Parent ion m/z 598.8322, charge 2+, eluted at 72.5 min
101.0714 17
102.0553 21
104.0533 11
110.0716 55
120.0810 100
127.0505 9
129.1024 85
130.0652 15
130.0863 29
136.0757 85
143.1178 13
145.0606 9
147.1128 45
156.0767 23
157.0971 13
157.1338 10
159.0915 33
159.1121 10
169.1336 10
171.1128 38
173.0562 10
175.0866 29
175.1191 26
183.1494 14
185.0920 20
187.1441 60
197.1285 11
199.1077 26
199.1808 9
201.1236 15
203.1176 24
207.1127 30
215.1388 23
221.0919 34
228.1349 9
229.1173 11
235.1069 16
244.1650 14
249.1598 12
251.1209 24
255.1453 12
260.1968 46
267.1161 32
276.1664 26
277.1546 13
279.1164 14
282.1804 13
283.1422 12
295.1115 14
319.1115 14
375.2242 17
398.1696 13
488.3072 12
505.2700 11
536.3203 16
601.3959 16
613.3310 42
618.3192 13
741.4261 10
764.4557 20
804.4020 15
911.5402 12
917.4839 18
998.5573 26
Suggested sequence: TPSFYLLDLK
Match confidence: 0.99
Alternatives: none found
Theoretical neutral mass: 1195.6489 Da | Matched intensity: 38% | Bonds covered: 7 of 9 | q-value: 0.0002 | Source protein: Eukaryotic translation initiation factor 3 subunit B (eIF3b, Q0E940) | Protein positions: 323-332 | Measured neutral mass: 1195.650 Da | Termini: one end was not made by the enzyme
Peak annotations: [(147.1128, "y1 +K"), (260.1968, "y2 +L"), (375.2242, "y3 +D"), (488.3072, "y4 +L"), (601.3959, "y5 +L"), (764.4557, "y6 +Y"), (998.5573, "y8 +SF"), (199.1077, "b2 +TP"), (129.1024, "y1-H2O"), (130.0863, "y1-NH3"), (171.1128, "a2"), (398.1696, "int(SFY)"), (505.2700, "int(YLLD)"), (120.0810, "imm F"), (136.0757, "imm Y")]

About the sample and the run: The specimen is from Drosophila melanogaster. Protein cleavage by trypsin. Instrument used: Q Exactive. Fragmentation used: HCD.